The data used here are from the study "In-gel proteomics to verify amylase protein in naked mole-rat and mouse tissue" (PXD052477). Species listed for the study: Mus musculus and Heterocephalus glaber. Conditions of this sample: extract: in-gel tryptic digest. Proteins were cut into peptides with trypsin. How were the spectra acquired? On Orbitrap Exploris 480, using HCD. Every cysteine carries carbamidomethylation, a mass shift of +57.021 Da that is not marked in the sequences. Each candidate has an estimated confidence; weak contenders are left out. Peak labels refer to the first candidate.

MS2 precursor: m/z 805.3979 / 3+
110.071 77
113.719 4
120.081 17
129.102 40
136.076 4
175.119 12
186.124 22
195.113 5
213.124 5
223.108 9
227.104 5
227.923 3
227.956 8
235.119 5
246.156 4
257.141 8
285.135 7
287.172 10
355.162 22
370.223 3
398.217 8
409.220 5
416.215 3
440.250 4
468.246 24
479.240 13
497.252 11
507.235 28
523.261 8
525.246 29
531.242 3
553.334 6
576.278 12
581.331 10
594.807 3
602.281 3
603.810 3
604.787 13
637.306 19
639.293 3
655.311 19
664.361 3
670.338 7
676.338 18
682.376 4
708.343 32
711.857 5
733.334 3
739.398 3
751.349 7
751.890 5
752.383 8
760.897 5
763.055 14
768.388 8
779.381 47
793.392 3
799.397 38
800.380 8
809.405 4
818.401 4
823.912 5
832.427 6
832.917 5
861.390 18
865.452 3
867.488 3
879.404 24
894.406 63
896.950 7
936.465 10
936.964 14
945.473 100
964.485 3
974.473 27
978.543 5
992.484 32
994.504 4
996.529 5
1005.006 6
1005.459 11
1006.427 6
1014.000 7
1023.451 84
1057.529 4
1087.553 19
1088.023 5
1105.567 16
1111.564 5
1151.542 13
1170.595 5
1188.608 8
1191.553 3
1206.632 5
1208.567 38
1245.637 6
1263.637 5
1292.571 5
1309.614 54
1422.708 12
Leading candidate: none found